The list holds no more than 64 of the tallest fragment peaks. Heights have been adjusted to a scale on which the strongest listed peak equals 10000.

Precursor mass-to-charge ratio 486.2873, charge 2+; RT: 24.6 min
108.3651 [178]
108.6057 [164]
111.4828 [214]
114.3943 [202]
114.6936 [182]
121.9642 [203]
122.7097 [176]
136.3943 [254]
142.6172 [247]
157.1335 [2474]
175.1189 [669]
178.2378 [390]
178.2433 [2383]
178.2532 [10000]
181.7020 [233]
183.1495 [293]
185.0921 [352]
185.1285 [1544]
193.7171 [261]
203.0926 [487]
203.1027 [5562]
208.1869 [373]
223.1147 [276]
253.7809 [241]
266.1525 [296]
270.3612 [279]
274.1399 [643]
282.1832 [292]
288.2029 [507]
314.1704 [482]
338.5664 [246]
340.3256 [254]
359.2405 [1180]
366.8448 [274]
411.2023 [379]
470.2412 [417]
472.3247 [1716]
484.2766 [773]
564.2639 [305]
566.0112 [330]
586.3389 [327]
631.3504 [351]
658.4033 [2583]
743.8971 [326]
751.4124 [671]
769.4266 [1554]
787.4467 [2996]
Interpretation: ALEWLARI (0.99)
PTMs: none | Calculated monoisotopic mass: 970.5600 Da | Mass error: +0.0 ppm | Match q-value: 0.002 | Observed mass: 970.560 Da | Specificity: one end was not made by the enzyme
Identified fragments: {"157.1335": "a2", "185.1285": "b2", "288.2029": "y2", "314.1704": "b3", "359.2405": "y3", "472.3247": "y4", "658.4033": "y5", "787.4467": "y6"}

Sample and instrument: The analysed material came from Homo sapiens. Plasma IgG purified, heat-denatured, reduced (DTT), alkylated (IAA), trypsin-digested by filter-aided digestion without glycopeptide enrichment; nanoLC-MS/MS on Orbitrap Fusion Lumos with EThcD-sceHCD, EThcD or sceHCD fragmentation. Protease used: trypsin. Tandem mass spectra were obtained on Orbitrap Fusion Lumos by means of HCD fragmentation.